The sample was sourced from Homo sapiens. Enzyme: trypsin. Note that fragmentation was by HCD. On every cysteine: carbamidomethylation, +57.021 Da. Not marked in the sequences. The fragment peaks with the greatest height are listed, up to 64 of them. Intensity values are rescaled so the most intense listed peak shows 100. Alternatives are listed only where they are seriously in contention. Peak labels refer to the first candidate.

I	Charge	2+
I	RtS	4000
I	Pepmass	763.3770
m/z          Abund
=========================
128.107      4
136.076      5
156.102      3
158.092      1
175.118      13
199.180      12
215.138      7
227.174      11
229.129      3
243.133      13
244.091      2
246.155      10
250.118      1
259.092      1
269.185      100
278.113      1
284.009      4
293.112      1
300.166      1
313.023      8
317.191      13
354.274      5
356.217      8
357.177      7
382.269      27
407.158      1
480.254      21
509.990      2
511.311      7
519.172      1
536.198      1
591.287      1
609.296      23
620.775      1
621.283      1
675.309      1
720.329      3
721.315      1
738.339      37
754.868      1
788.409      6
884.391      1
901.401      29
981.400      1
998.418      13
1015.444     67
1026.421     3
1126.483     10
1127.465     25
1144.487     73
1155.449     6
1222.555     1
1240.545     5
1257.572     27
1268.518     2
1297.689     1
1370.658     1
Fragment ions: 175.118 y1, 246.155 y2, 317.191 y3, 480.254 y4, 609.296 y5, 738.339 y6, 901.401 y7, 1015.444 y8, 1144.487 y9, 1257.572 y10, 1370.658 y11, 156.102 b1, 269.185 b2, 382.269 b3, 511.311 b4, 788.409 b6, 158.092 y1-NH3, 229.129 y2-NH3, 300.166 y3-NH3, 591.287 y5-H2O, 720.329 y6-H2O, 721.315 y6-NH3, 998.418 y8-NH3, 1126.483 y9-H2O, 1127.465 y9-NH3, 1240.545 y10-NH3, 620.775 y10-NH3++, 128.107 a1, 354.274 a3, 754.868 p-NH3++, 199.180 int. LL-CO, 215.138 int. LE-CO, 227.174 int. LL, 243.133 int. LE, 244.091 int. EN, 250.118 int. NY-CO, 259.092 int. EE, 278.113 int. NY, 293.112 int. YE, 356.217 int. LLE, 357.177 int. LEN, 407.158 int. ENY, 536.198 int. ENYE, 136.076 immonium Y
Assignment: (ac)-LLLENYEEYAAR
Conf.: 99%
Modified residues: acetylation on the N-terminus
Calculated mass: 1524.7460 Da
Cleavages seen: 11 of 11
Protein: Ubiquitin-conjugating enzyme E2 S (UBE2S, Q16763)
Species: Homo sapiens
Order taken from the database: none